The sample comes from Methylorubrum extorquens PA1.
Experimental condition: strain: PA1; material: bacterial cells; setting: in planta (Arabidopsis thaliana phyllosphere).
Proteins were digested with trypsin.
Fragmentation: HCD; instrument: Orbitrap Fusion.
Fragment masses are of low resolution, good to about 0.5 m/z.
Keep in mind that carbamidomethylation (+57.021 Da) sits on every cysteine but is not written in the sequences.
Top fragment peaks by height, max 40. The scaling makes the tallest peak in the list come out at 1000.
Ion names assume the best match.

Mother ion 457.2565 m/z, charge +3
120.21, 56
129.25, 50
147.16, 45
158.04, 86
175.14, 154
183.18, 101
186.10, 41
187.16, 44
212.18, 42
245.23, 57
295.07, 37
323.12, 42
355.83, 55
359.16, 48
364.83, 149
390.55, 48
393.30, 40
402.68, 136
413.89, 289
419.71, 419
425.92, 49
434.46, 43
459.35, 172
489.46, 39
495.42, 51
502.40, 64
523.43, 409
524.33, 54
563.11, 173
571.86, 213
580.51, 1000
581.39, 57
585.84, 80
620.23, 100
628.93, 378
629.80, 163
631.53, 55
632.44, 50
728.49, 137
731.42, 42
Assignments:
175.14	y1 +R
489.46	y4 +SAR
245.23	y4 2+
359.16	y6 2+ +VE
402.68	y7 2+ +S
459.35	y8 2+ +L
523.43	y10 2+ +GA
580.51	y11 2+ +N
628.93	y12 2+ +P
419.71	y12 3+
158.04	y1-NH3
183.18	a2
620.23	y12-H2O 2+ or y12-NH3 2+
Candidate: LPNGALSVESARR
Estimated probability: 99%
Modified residues: none; Molecular formula: C57H100N20O19; Mass error: +0.2 ppm; Residues the ladder does not order: G4-A5, V8-E9, S10-R12